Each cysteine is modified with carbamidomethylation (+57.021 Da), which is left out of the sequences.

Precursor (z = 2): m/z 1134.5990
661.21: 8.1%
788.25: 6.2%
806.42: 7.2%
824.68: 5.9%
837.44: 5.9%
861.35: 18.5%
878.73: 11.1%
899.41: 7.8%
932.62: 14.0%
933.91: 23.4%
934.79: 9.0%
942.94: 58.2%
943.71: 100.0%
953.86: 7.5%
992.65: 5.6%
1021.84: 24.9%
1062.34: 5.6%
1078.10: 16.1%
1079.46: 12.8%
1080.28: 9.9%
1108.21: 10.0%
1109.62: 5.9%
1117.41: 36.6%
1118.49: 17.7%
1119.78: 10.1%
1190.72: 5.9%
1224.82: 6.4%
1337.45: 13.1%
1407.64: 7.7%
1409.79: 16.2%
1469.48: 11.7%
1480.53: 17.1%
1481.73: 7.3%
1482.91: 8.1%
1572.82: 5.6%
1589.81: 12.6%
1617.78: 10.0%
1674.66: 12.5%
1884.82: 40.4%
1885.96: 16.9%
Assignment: NLGVPIGHACVAFASISQGLEK
Conf.: very strong, 99%
Elemental formula: C100H162N28O30S; Theoretical neutral mass: 2267.1732 Da; Explained intensity: 48%; Protein: Adenylosuccinate lyase (Tb09.160.5560, Q38EJ2); Location: 360-381; Taxon: Trypanosoma brucei
Explained peaks: 661.21 = y6, 788.25 = b8, 861.35 = y8, 932.62 = y9, 933.91 = y18-H2O^2+, 942.94 = y18^2+, 992.65 = y19^2+, 1062.34 = y10-NH3, 1079.46 = y10, 1080.28 = y10 isotope, 1407.64 = b14, 1409.79 = y13, 1480.53 = y14, 1481.73 = y14 isotope, 1589.81 = b16-H2O, 1617.78 = y15, 1674.66 = y16, 1884.82 = y18, 1885.96 = y18 isotope

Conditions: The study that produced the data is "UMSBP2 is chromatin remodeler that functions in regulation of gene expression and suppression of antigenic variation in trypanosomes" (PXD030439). The sample was prepared from Trypanosoma brucei. Sample details: material: cell lysate; treatment: affinity pull-down with TbUMSBP2 bait; extract: high-salt eluate, SDS-PAGE gel band, tryptic digest. The protease used was trypsin. Acquired on LTQ Orbitrap with CID. MS2 resolution: low (0.5 m/z tolerance).